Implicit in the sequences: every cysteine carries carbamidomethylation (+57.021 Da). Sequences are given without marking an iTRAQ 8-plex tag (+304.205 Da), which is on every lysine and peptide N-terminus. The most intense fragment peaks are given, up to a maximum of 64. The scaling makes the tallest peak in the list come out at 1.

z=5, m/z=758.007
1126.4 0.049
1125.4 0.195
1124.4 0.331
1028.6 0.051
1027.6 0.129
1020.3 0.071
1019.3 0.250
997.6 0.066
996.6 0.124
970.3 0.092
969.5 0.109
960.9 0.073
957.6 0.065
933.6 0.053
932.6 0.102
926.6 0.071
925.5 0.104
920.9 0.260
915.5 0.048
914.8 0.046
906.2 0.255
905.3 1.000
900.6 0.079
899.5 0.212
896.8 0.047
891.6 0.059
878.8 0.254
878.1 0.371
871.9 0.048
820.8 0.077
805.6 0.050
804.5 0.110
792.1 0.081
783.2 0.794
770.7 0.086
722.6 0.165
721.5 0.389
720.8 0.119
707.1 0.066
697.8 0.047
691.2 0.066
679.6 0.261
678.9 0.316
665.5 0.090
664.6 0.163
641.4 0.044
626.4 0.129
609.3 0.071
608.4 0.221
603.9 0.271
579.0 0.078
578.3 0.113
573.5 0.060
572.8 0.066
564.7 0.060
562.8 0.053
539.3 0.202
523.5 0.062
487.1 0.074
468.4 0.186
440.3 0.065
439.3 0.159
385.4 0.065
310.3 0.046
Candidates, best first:
#1 YASICQQN(+0.98)GIVPIVEPEILPDGDHDLKR (moderate)
#2 YASICQQNGIVPIVEPEILPDGDHDLKR as its M+1 isotope (very low)
Neutral mass: 3784.999 Da
What each peak is under the best match: 678.9 [y9++] | 792.1 [y11++ +IL] | 905.3 [y13++ +PE] | 969.5 [y14++ +E] | 1019.3 [y15++ +V] | 1124.4 [y17++ +PI] | 783.2 [y18+++ +V] | 878.1 [y21+++ +N(+0.98)GI] | 920.9 [y22+++ +Q] | 468.4 [b1 +Y] | 539.3 [b2 +A] | 626.4 [b3 +S] | 899.5 [b5 +IC] | 1027.6 [b6 +Q] | 664.6 [b9++ +QN(+0.98)G] | 770.7 [b11++ +IV] | 608.4 [b3-H2O] | 609.3 [b3-H2O 13C] | 900.6 [b5 13C] | 1028.6 [b6 13C]

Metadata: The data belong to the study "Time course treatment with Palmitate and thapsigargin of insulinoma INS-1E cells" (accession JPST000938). The biological source of the sample is Rattus rattus. Enzyme: trypsin. The peptide ions were fragmented by CID; the mass spectrometer was LTQ Orbitrap Velos. Fragments were measured at unit resolution, so match them within 0.5 m/z.